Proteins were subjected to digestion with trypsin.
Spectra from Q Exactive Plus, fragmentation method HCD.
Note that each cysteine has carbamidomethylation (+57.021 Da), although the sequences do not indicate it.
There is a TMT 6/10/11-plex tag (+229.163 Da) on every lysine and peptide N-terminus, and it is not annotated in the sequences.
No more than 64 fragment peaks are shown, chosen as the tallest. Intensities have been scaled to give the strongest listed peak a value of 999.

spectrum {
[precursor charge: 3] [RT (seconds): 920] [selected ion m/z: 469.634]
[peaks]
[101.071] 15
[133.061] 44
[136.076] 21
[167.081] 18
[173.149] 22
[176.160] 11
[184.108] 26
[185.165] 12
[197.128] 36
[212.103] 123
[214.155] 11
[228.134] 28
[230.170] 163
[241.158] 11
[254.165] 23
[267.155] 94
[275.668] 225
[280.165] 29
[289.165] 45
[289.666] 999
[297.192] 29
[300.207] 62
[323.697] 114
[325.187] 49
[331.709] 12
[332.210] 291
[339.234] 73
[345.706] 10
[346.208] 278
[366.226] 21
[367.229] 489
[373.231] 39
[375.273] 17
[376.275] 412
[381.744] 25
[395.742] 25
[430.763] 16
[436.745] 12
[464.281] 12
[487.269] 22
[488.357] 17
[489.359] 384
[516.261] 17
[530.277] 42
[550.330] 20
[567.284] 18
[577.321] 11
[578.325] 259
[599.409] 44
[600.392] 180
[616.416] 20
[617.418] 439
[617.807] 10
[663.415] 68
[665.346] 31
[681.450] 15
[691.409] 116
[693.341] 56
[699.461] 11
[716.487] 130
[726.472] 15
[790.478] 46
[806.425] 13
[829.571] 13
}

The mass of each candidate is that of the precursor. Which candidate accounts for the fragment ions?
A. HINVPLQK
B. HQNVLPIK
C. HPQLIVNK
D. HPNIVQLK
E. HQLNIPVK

D, namely HPNIVQLK. b and y ions matched: 5 for A, 3 for B, 3 for C, 13 for D and 2 for E.

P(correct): 99%
Identified fragments: 101.07 imm Q | 184.11 int(PN-CO) | 212.10 int(PN) | 228.13 int(NI) | 230.17 intact tag | 289.67 b3^2 | 325.19 int(PNI) | 339.23 a1 | 346.21 b4^2 | 367.23 b1 | 376.28 y1 | 395.74 b5^2 | 464.28 b2 | 489.36 y2 | 550.33 a3 | 578.33 b3 | 599.41 y3-H2O | 600.39 y3-NH3 | 617.42 y3 | 663.42 a4 | 691.41 b4 | 699.46 y4-NH3 | 716.49 y4 | 790.48 b5 | 829.57 y5